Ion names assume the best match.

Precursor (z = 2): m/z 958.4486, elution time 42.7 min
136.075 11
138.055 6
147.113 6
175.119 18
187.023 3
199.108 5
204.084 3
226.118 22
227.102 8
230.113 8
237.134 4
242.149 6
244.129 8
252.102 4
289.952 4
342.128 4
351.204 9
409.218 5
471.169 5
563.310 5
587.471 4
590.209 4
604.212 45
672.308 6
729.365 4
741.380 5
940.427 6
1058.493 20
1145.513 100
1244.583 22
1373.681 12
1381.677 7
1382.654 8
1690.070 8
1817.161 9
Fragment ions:
  175.119 y1 +R
  741.380 y7
  1058.493 y10 +GEM
  1145.513 y11 +S
  1244.583 y12 +V
  244.129 b3 +SGV
  672.308 b6 +YQH
  226.118 b3-H2O
  237.134 int. HV
  136.075 immonium Y
Ranking:
1. SGVYQHVSGEMMGGHAIR [90%]
Modified residues: none; Chemical formula: C80H126N26O25S2; Theoretical neutral mass: 1914.8829 Da; Neutral mass: 1914.883 Da

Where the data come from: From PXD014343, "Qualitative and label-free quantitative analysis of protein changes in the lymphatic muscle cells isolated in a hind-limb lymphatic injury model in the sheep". The sample derives from Ovis aries. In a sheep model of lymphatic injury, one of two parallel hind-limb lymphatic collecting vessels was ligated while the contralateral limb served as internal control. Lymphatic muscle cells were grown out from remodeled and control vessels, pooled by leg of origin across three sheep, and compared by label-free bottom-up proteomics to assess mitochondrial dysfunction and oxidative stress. Sample conditions: material: primary lymphatic muscle cells (cultured); medium: DMEM high glucose with 10% fetal bovine serum; pooling: cells pooled from three sheep by leg of origin. Protease: trypsin. Tandem mass spectra were obtained on Q Exactive.